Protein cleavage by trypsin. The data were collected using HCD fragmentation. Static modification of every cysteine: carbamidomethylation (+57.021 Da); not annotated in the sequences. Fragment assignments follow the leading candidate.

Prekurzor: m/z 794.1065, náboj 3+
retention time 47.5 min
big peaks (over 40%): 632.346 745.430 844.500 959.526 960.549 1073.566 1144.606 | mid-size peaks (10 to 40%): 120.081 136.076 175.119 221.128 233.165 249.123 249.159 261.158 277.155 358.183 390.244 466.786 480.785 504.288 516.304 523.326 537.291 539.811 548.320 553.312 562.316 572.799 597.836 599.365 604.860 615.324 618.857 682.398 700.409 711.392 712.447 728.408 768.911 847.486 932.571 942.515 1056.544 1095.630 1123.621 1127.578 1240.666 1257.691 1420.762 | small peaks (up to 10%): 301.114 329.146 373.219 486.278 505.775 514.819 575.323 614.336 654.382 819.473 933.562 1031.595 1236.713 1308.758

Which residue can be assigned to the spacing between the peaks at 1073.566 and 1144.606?
Observed 71.040, residue mass 71.037, matched to alanine (A).

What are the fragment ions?
y(1)+ 175.119
y(3)+ 390.244
y(4)+ 504.288
y(5)+ 632.346
y(6)+ 745.430
y(6)++ 373.219
y(7)+ 844.500
y(8)+ 959.526
y(9)+ 1073.566
y(9)++ 537.291
y(10)+ 1144.606
y(11)+ 1257.691
y(12)+ 1420.762
b(3)+ 358.183
b(4)+ 486.278
b(5)+ 599.365
b(6)+ 700.409
b(8)++ 480.785
b(9)+ 1123.621
b(9)++ 562.316
b(10)+ 1236.713
b(10)++ 618.857
b(11)++ 654.382
b(12)++ 711.392
b(13)++ 768.911
y(5)-H2O+ 614.336
y(5)-NH3+ 615.324
y(6)-NH3+ 728.408
y(9)-NH3+ 1056.544
y(10)-NH3+ 1127.578
y(11)-NH3+ 1240.666
b(6)-H2O+ 682.398
b(9)-H2O++ 553.312
a(9)+ 1095.630
internal TF-CO 221.128
internal FL-CO 233.165
internal TF 249.123
internal LY-CO 249.159
internal FL 261.158
internal LY 277.155
internal AND 301.114
internal NDV 329.146
F immonium 120.081
Y immonium 136.076

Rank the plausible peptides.
SNRKLTFLYLANDVIQNSKR (prob. 0.99)